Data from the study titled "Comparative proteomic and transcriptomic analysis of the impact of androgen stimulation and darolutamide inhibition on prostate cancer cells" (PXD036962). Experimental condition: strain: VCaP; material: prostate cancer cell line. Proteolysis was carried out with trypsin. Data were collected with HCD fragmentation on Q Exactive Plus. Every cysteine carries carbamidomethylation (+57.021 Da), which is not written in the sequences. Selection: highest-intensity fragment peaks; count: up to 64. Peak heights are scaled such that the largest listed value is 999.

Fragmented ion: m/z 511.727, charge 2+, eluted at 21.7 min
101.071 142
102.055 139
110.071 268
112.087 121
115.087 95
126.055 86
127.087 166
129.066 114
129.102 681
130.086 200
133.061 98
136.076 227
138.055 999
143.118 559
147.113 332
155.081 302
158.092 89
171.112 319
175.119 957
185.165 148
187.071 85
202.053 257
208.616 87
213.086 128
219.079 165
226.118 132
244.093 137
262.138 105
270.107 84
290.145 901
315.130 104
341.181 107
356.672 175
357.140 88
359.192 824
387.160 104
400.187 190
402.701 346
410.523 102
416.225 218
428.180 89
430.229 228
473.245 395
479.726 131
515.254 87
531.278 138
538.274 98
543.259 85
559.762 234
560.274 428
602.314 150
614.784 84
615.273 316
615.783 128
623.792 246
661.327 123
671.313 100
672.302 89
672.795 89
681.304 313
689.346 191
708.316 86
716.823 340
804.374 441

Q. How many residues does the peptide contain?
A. Number of residues: 10.

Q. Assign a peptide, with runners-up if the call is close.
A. AM[Oxidation]DSATAPDK
Probability: 0.99
Not ruled out: none

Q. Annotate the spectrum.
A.
129.102  y(1)-H2O
130.086  y(1)-NH3
147.113  y(1)
155.081  b(2)-CH4SO
219.079  b(2)
262.138  y(2)
270.107  b(3)-CH4SO
341.181  y(3)-H2O
357.140  b(4)-CH4SO
359.192  y(3)
428.180  b(5)-CH4SO
430.229  y(4)
479.726  precursor-CH4SO++
531.278  y(5)
602.314  y(6)
689.346  y(7)
804.374  y(8)

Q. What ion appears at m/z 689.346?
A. For m/z 689.346, the assignment is y(7): the last 7 residues (SATAPDK), charge 1+.

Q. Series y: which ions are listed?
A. y1, y2, y3, y4, y5, y6, y7 and y8.

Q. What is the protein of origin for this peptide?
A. Lysophosphatidic acid phosphatase type 6 (ACP6, Q9NPH0), residues 315 to 324.

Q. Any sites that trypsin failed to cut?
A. Missed cleavages: none.